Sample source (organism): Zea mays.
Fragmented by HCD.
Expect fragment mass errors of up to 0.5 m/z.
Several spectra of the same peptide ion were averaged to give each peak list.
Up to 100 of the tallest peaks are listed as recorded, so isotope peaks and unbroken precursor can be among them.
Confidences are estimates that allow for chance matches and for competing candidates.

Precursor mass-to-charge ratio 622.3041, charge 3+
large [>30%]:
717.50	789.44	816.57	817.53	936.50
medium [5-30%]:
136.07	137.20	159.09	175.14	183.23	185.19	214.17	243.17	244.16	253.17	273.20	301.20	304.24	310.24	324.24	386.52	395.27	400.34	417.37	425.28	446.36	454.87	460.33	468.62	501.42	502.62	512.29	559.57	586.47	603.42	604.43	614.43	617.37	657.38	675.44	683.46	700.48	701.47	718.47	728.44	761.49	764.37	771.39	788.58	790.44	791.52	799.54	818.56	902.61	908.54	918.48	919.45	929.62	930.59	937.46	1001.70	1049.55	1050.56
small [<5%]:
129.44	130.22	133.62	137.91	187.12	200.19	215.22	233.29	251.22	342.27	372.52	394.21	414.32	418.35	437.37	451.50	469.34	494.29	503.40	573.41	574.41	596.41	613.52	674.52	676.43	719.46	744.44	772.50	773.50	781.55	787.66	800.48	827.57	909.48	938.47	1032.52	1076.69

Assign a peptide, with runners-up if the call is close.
{"TAHDSYNFLVNWLER": "99%"}

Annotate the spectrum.
imm. Y = 136.07; imm. W = 159.09; y1+ = 175.14; y2+ = 304.24; b3+ = 310.24; b7++ = 395.27; y3-NH3+ = 400.34; y3+ = 417.37; y3+ isotope = 418.35; b4+ = 425.28; b8++ = 468.62; b5-H2O+ = 494.29; b5+ = 512.29; y4+ = 603.42; y4+ isotope = 604.43; b6-H2O+ = 657.38; b6+ = 675.44; b6+ isotope = 676.43; y5-NH3+ = 700.48; y5-NH3+ isotope = 701.47; y5+ = 717.50; y5+ isotope = 718.47; b7+ = 789.44; b7+ isotope = 790.44; y6-NH3+ = 799.54; y6-NH3+ isotope = 800.48; y6+ = 816.57; y6+ isotope = 817.53; b8-H2O+ = 918.48; y7+ = 929.62; y7+ isotope = 930.59; b8+ = 936.50; b8+ isotope = 937.46; b9+ = 1049.55; b9+ isotope = 1050.56; y8+ = 1076.69

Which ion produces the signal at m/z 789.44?
The peak at m/z 789.44 comes from b7+, that is, the first 7 residues (TAHDSYN), charge 1+.